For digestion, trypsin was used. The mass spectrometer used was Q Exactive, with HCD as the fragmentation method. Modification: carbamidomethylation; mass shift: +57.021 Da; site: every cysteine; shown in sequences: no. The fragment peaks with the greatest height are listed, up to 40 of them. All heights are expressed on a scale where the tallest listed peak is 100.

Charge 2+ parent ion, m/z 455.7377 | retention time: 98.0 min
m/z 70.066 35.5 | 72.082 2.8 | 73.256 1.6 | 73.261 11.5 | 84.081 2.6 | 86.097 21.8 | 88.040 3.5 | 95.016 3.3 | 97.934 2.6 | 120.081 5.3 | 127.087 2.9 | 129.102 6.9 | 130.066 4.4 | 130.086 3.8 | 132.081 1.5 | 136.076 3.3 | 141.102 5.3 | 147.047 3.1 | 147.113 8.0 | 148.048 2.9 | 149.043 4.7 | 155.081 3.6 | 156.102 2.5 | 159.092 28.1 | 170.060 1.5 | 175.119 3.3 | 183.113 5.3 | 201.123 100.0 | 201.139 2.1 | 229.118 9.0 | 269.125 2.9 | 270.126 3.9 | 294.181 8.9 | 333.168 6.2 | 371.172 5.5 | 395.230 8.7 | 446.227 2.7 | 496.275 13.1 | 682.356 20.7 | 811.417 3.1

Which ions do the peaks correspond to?
147.113 -> y1 +K; 294.181 -> y2 +F; 395.230 -> y3 +T; 496.275 -> y4 +T; 682.356 -> y5 +W; 229.118 -> b2 +DL; 129.102 -> y1-H2O; 130.086 -> y1-NH3; 333.168 -> y5-NH3++; 88.040 -> a1; 201.123 -> a2; 84.081 -> K-NH3 immonium; 86.097 -> L/I immonium; 120.081 -> F immonium; 159.092 -> W immonium

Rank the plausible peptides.
DLWTTFK
Estimated confidence: secure, 99%
Also possible: -

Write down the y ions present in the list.
y1, y2, y3, y4 and y5.